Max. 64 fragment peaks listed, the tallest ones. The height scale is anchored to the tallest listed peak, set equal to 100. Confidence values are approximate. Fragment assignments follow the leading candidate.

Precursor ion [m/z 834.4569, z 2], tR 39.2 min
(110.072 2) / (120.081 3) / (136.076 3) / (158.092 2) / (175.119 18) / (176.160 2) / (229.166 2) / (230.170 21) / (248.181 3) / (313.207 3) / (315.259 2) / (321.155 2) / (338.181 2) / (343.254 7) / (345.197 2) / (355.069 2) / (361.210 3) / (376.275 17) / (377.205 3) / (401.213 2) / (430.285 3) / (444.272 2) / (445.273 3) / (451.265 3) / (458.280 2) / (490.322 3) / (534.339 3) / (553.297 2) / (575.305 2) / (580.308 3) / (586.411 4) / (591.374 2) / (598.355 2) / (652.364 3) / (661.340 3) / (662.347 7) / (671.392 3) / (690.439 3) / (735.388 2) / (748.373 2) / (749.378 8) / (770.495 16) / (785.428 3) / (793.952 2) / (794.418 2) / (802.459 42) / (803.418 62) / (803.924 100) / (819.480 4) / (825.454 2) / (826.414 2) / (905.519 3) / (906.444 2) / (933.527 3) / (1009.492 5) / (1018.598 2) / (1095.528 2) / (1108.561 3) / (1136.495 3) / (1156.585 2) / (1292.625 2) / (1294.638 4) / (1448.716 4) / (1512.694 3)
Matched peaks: y(1) = 376.275 | y(4) = 735.388 | b(1) = 343.254 | b(2) = 490.322 | b(3) = 591.374 | b(4) = 690.439 | b(5) = 819.480 | b(6) = 933.527 | y(4)-CH4SO = 671.392 | a(1) = 315.259 | parent-CH4SO^2 = 802.459 | parent-H2O^2 = 825.454 | immonium F = 120.081 | intact tag = 230.170
Putative IDs:
#1 (tmt)-LFTVENPM(ox)DK(tmt) (0.90)
Mods: a TMT 6/10/11-plex tag on the N-terminus, oxidation on M8 and a TMT 6/10/11-plex tag on K10
Formula: C69[13C]8H124N14[15N]2O22S
Monoisotopic mass: 1666.9006 Da
Error: -0.8 ppm
Bond coverage: 7 of 9
Protein's organism: Oceanidesulfovibrio marinus

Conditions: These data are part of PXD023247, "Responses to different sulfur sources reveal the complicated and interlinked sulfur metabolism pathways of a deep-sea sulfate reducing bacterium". Source species: Oceanidesulfovibrio marinus. Sample conditions: run type: fraction series; strain: CS1; material: cells. Protein digestion was performed with trypsin. The mass spectrometer used was Q Exactive Plus, with HCD as the fragmentation method.